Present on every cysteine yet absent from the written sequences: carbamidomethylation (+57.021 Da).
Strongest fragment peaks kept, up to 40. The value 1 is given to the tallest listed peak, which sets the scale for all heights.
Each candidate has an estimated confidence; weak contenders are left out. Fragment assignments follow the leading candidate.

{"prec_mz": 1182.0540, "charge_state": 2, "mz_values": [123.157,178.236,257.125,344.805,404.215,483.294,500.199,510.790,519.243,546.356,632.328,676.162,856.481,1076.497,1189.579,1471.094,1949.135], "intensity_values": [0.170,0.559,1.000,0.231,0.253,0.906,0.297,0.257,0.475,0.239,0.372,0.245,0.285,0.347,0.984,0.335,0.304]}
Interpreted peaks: [(404.215, "y4"), (519.243, "y5"), (632.328, "y6"), (1076.497, "y10"), (1189.579, "y11"), (257.125, "b3"), (500.199, "internal PEASD")]
Proposed peptide: AANAPEASDTFVLSQNDIN[Deamidated]DAAK
Confidence: fairly confident, 90%
Mass error: +0.4 ppm
Protein: Coatomer subunit gamma (LOC113502389, A0A7E5WGA9)

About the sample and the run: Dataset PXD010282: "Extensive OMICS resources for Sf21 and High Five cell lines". Species listed for the study: Spodoptera frugiperda and Trichoplusia ni. Sample details: strain: High Five; material: cells; extract: tryptic peptides, high pH reversed-phase prefractionated; method: MaxQuant Andromeda peak list, HCD FTMS. Digestion protease: trypsin. Fragment m/z values are singly charged equivalents where a charge could be assigned, and as recorded otherwise.